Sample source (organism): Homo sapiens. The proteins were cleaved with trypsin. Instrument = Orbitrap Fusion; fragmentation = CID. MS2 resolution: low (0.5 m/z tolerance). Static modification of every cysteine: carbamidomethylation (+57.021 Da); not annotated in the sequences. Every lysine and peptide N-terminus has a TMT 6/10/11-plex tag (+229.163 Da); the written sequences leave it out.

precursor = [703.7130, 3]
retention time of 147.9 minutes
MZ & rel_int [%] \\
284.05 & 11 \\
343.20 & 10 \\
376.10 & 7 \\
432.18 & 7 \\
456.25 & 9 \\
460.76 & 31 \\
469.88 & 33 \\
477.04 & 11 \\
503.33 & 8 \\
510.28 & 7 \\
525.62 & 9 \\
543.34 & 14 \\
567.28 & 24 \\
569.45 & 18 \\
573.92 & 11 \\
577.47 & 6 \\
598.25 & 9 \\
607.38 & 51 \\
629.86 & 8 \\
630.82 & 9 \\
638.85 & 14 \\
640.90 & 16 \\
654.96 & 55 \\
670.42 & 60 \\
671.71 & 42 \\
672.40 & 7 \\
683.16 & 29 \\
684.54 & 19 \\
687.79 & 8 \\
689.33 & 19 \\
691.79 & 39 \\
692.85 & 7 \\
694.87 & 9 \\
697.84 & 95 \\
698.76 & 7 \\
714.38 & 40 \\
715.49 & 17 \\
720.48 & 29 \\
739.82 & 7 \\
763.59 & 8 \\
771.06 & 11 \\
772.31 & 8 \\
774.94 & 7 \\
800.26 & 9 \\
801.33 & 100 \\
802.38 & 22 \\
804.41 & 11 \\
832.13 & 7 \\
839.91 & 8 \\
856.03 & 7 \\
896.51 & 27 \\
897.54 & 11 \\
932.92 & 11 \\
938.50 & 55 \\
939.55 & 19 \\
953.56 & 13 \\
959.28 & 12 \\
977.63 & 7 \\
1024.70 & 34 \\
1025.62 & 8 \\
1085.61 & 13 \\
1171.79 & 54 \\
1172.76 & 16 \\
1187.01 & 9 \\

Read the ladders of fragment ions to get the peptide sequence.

The precursor ion at m/z 703.7130 carries charge 3+, so its neutral mass is 2108.117 Da.

y fragments, read from the C-terminus, starting with one water and one proton (19.018):
y 510.28: +491.26 = an unassigned stretch
y 567.28: +57.00 = G
y 714.38: +147.10 = F
y 801.33: +86.95 = S
y 938.50: +137.17 = H
y 1085.61: +147.11 = F
MH+ minus the last y ion: 1023.51 = an unassigned stretch

The b ladder begins at 1.007 (a proton) and is read from the N-terminus:
b1 343.20: +342.19 = L/I with the terminal +229.16
b2 456.25: +113.05 = L/I
b3 569.45: +113.20 = L/I
b4 670.42: +100.97 = T
b6 896.51: +226.09 = a gap that fits E + P, or L/I + L/I (order open)
b7 953.56: +57.05 = G
b8 1024.70: +71.14 = A
b9 1171.79: +147.09 = F

So far the sequence reads LLLT[gap 226.09]GAFHSFG[gap 491.26], with masses in place of the unread parts. Leu and Ile weigh the same, so both are written L.

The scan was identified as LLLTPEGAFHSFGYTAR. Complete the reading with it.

226.09: PE, 226.095 by calculation
491.26: YTAR, 491.249 by calculation
The whole peptide comes to 2108.126 Da, against 2108.117 measured.

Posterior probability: 0.99
Identified fragments: 510.28 is y4 | 567.28 is y5 +G | 714.38 is y6 +F | 801.33 is y7 +S | 938.50 is y8 +H | 469.88 is y8²⁺ | 1085.61 is y9 +F | 543.34 is y9²⁺ | 607.38 is y11²⁺ +GA | 671.71 is y12²⁺ +E | 720.48 is y13²⁺ +P | 771.06 is y14²⁺ +T | 343.20 is b1 +L | 456.25 is b2 +L | 569.45 is b3 +L | 670.42 is b4 +T | 896.51 is b6 +PE | 953.56 is b7 +G | 1024.70 is b8 +A | 1171.79 is b9 +F | 654.96 is b10²⁺ +H | 772.31 is b12²⁺ +SF | 932.92 is b15²⁺ +GYT | 577.47 is b9-H2O²⁺ | 959.28 is b16-H2O²⁺ | 697.84 is precursor-H2O³⁺ | 715.49 is y6 13C | 802.38 is y7 13C | 897.54 is b6 13C | 939.55 is y8 13C | 1025.62 is b8 13C | 1172.76 is b9 13C